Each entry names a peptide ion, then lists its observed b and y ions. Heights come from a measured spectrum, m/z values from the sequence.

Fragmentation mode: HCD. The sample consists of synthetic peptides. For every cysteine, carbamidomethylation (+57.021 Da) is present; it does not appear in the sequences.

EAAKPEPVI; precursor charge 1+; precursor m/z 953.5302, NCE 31
201.087 ... 7.0 (b2)
231.170 ... 4.0 (y2)
272.124 ... 12.0 (b3)
328.223 ... 100.0 (y3)
400.219 ... 9.0 (b4)
457.266 ... 7.0 (y4)
497.272 ... 10.0 (b5)
554.318 ... 68.0 (y5)
626.314 ... 37.0 (b6)
682.413 ... 14.0 (y6)
822.436 ... 9.0 (b8)

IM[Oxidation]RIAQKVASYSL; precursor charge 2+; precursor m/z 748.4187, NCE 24
132.102 ... 2.0 (y1)
219.134 ... 22.0 (y2)
261.127 ... 5.0 (b2)
382.197 ... 15.0 (y3)
417.228 ... 7.0 (b3)
429.255 ... 2.0 (b7^2+)
469.229 ... 11.0 (y4)
478.789 ... 12.0 (b8^2+)
514.308 ... 28.0 (b9^2+)
530.312 ... 12.0 (b4)
540.266 ... 20.0 (y5)
557.824 ... 30.0 (b10^2+)
601.349 ... 20.0 (b5)
639.355 ... 100.0 (b11^2+)
682.871 ... 63.0 (b12^2+)
691.877 ... 32.0 (y12^2+)
729.408 ... 32.0 (b6)
767.430 ... 11.0 (y7)
857.503 ... 18.0 (b7)
895.488 ... 3.0 (y8)
956.571 ... 37.0 (b8)
966.525 ... 4.0 (y9)
1027.608 ... 24.0 (b9)
1079.609 ... 3.0 (y10)
1114.640 ... 7.0 (b10)

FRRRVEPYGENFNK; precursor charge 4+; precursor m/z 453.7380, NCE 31
147.113 ... 30.0 (y1)
204.616 ... 2.0 (y3^2+)
206.131 ... 2.0 (b4^3+)
239.154 ... 2.0 (b5^3+)
261.156 ... 36.0 (y2)
261.637 ... 2.0 (y4^2+)
282.168 ... 98.0 (b6^3+)
304.177 ... 1.0 (b2)
308.693 ... 4.0 (b4^2+)
314.519 ... 80.0 (b7^3+)
358.227 ... 6.0 (b5^2+)
368.874 ... 34.0 (b8^3+)
387.881 ... 48.0 (b9^3+)
408.224 ... 30.0 (y3)
422.749 ... 42.0 (b6^2+)
430.895 ... 100.0 (b10^3+)
468.909 ... 78.0 (b11^3+)
471.275 ... 20.0 (b7^2+)
484.727 ... 6.0 (y8^2+)
503.592 ... 6.0 (y12^3+)
517.932 ... 11.0 (b12^3+)
522.267 ... 44.0 (y4)
552.807 ... 21.0 (b8^2+)
555.946 ... 7.0 (b13^3+)
581.317 ... 70.0 (b9^2+)
645.839 ... 60.0 (b10^2+)
651.310 ... 10.0 (y5)
702.860 ... 67.0 (b11^2+)
708.331 ... 28.0 (y6)
754.884 ... 2.0 (y12^2+)
776.394 ... 7.0 (b12^2+)
871.394 ... 2.0 (y7)
968.447 ... 5.0 (y8)

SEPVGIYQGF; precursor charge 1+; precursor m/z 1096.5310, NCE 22
351.166 ... 5.0 (y3)
413.203 ... 1.0 (b4)
470.225 ... 6.0 (b5)
514.230 ... 21.0 (y4)
583.309 ... 32.0 (b6)
627.314 ... 3.0 (y5)
684.335 ... 15.0 (y6)
746.372 ... 27.0 (b7)
874.430 ... 36.0 (b8)
880.456 ... 100.0 (y8)
931.452 ... 13.0 (b9)

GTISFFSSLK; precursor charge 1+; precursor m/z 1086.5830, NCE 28
147.113 ... 8.0 (y1)
260.197 ... 8.0 (y2)
347.229 ... 38.0 (y3)
359.193 ... 16.0 (b4)
434.261 ... 100.0 (y4)
506.261 ... 15.0 (b5)
581.329 ... 100.0 (y5)
653.329 ... 20.0 (b6)
728.398 ... 51.0 (y6)
740.361 ... 13.0 (b7)
815.430 ... 78.0 (y7)
827.393 ... 19.0 (b8)
928.514 ... 20.0 (y8)
940.477 ... 6.0 (b9)

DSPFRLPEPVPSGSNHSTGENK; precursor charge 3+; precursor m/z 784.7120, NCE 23
147.113 ... 1.0 (y1)
203.066 ... 2.0 (b2)
261.156 ... 6.0 (y2)
386.683 ... 2.0 (y7^2+)
407.216 ... 1.0 (b7^2+)
443.704 ... 1.0 (y8^2+)
471.738 ... 3.0 (b8^2+)
515.731 ... 2.0 (y10^2+)
520.264 ... 23.0 (b9^2+)
548.267 ... 2.0 (y5)
569.798 ... 13.0 (b10^2+)
603.289 ... 2.0 (b5)
607.773 ... 100.0 (y12^2+)
618.325 ... 2.0 (b11^2+)
635.299 ... 4.0 (y6)
705.834 ... 11.0 (y14^2+)
716.373 ... 6.0 (b6)
770.355 ... 1.0 (y15^2+)
772.358 ... 4.0 (y7)
818.882 ... 3.0 (y16^2+)
859.418 ... 3.0 (b16^2+)
886.401 ... 2.0 (y8)
902.934 ... 1.0 (b17^2+)
942.468 ... 22.0 (b8)
953.474 ... 2.0 (y18^2+)
1030.455 ... 2.0 (y10)
1046.490 ... 7.0 (b20^2+)
1075.535 ... 4.0 (y20^2+)
1103.512 ... 3.0 (b21^2+)
1117.487 ... 4.0 (y11)
1138.589 ... 39.0 (b10)
1214.540 ... 40.0 (y12)

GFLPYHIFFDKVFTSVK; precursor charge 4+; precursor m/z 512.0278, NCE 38
147.113 ... 66.0 (y1)
205.097 ... 83.0 (b2)
246.181 ... 32.0 (y2)
318.181 ... 8.0 (b3)
333.213 ... 35.0 (y3)
404.750 ... 9.0 (y7^2+)
434.261 ... 42.0 (y4)
462.263 ... 5.0 (y8^2+)
535.798 ... 9.0 (y9^2+)
576.643 ... 14.0 (y14^3+)
581.329 ... 100.0 (y5)
609.332 ... 13.0 (y10^2+)
665.874 ... 11.0 (y11^2+)
680.398 ... 71.0 (y6)
734.403 ... 34.0 (y12^2+)
806.422 ... 7.0 (b13^2+)
808.493 ... 20.0 (y7)
815.935 ... 11.0 (y13^2+)
864.461 ... 5.0 (y14^2+)
923.520 ... 28.0 (y8)
1070.588 ... 21.0 (y9)
1217.656 ... 39.0 (y10)
1330.741 ... 14.0 (y11)

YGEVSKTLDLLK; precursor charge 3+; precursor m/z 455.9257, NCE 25
147.113 ... 6.0 (y1)
221.092 ... 9.0 (b2)
260.197 ... 2.0 (y2)
350.135 ... 4.0 (b3)
351.723 ... 1.0 (y6^2+)
373.281 ... 5.0 (y3)
415.771 ... 2.0 (y7^2+)
449.203 ... 1.0 (b4)
459.287 ... 10.0 (y8^2+)
488.308 ... 6.0 (y4)
497.248 ... 2.0 (b9^2+)
508.821 ... 16.0 (y9^2+)
573.342 ... 19.0 (y10^2+)
601.392 ... 5.0 (y5)
601.853 ... 100.0 (y11^2+)
702.440 ... 9.0 (y6)
830.535 ... 1.0 (y7)
917.567 ... 4.0 (y8)

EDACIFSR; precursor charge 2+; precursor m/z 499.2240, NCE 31
175.119 ... 11.0 (y1)
245.077 ... 16.0 (b2)
262.151 ... 32.0 (y2)
316.114 ... 3.0 (b3)
341.671 ... 7.0 (y5^2+)
377.189 ... 2.0 (y6^2+)
409.219 ... 100.0 (y3)
522.303 ... 83.0 (y4)
682.334 ... 47.0 (y5)
753.371 ... 36.0 (y6)
868.398 ... 10.0 (y7)

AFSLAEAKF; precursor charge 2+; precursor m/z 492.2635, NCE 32
166.086 ... 21.0 (y1)
219.113 ... 66.0 (b2)
294.181 ... 52.0 (y2)
306.145 ... 30.0 (b3)
339.695 ... 2.0 (y6^2+)
365.218 ... 47.0 (y3)
419.229 ... 2.0 (b4)
490.266 ... 2.0 (b5)
494.261 ... 21.0 (y4)
565.298 ... 72.0 (y5)
619.309 ... 2.0 (b6)
678.382 ... 23.0 (y6)
765.414 ... 100.0 (y7)
912.483 ... 7.0 (y8)